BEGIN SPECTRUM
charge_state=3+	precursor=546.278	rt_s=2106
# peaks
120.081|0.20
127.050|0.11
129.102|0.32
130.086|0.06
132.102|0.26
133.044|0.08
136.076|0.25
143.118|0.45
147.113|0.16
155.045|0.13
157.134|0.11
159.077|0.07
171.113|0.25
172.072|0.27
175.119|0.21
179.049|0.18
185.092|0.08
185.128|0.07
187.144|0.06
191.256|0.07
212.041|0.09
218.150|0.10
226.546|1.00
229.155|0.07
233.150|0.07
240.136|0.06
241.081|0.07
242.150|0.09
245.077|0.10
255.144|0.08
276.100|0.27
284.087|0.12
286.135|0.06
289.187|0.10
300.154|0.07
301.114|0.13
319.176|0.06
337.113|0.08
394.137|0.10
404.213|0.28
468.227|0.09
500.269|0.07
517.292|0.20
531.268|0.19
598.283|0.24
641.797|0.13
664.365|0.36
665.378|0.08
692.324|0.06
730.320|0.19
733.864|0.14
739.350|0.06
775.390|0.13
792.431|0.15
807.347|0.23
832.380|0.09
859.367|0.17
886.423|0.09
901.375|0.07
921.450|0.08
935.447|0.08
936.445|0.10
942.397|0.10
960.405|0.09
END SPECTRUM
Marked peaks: imm Y = 136.076, a2 = 143.118, b2 = 171.113, y1 = 175.119, b3 = 242.150, y8²⁺ = 468.227, y10²⁺ = 598.283, y11²⁺ = 641.797, y6 = 692.324, y13²⁺ = 733.864, y7 = 807.347, y8 = 935.447
Shortlist:
  AVALSPYKDSDEVSR (99%)
Modifications: none
Molecular formula: C70H113N19O26
Calculated monoisotopic mass: 1635.8104 Da
Protein's organism: Fervidobacterium changbaicum
Neutral mass: 1635.812 Da
Peptide ends: one end was not made by the enzyme
Stretches of unproven order: A1-V2, P6-Y7, S10-S14

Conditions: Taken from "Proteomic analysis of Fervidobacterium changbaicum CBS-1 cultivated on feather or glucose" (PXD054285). The material is from Fervidobacterium changbaicum. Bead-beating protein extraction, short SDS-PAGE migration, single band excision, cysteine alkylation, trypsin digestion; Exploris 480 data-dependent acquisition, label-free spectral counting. Sample details: strain: CBS-1; genome: CP026721. Enzymatic digestion was performed using trypsin. Run on Orbitrap Exploris 480.